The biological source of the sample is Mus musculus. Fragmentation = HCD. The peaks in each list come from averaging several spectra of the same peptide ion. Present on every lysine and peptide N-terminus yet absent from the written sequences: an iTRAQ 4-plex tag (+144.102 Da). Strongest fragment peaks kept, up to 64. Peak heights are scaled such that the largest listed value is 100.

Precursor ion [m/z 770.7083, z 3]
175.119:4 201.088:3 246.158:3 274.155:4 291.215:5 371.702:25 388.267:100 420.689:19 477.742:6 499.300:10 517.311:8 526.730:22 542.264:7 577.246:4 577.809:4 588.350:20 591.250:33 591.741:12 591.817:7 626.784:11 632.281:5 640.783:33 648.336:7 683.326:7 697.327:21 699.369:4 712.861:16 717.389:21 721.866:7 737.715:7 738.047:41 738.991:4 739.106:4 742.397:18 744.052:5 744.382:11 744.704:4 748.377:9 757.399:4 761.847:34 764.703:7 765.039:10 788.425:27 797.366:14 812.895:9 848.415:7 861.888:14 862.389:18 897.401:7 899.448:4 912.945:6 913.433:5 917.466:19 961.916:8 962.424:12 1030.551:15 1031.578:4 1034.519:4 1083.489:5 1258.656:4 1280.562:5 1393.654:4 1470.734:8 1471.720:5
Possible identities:
  EQTRT(+79.97)PDEVLEAEAEPK, 85%
  EQT(+79.97)RTPDEVLEAEAEPK, 15%
Same sequence; the site is what is uncertain.
Modified residues: phosphorylation on T5
Elemental formula: C89[13C]6H157N24[15N]2O38P
Explained intensity: 84%
Bonds covered: 12 of 16
From protein: Eukaryotic translation initiation factor 4 gamma 3 (Eif4g3, Q80XI3)
Residues: 509-525
Residues whose order the peaks leave open: Q2-T5, P6-D7
Fragment ions for the leading candidate:
internal-EA 201.088
a1 246.158
b1 274.155
y1 291.215
b5-H3PO4²⁺ 371.702
y2 388.267
b5²⁺ 420.689
b7-H3PO4²⁺ 477.742
y3-H2O 499.300
y3 517.311
b7²⁺ 526.730
b8-H3PO4²⁺ 542.264
y4 588.350
b8²⁺ 591.250
b9²⁺ 640.783
b10-H3PO4²⁺ 648.336
internal-PDEVLE 683.326
b10²⁺ 697.327
b11-H3PO4²⁺ 712.861
y5 717.389
precursor-H3PO4³⁺ 738.047
b5-H3PO4 742.397
b12-H3PO4²⁺ 748.377
b11²⁺ 761.847
precursor-H2O³⁺ 764.703
precursor-NH3³⁺ 765.039
y6 788.425
b12²⁺ 797.366
b13-H3PO4²⁺ 812.895
b14-H3PO4²⁺ 848.415
b13²⁺ 861.888
b13²⁺ iso1 862.389
b14²⁺ 897.401
y7-H2O 899.448
b15-H3PO4²⁺ 912.945
b15-H3PO4²⁺ iso1 913.433
y7 917.466
y8 1030.551
y10 1258.656
b9 1280.562
b10 1393.654
y12 1470.734
y12 iso1 1471.720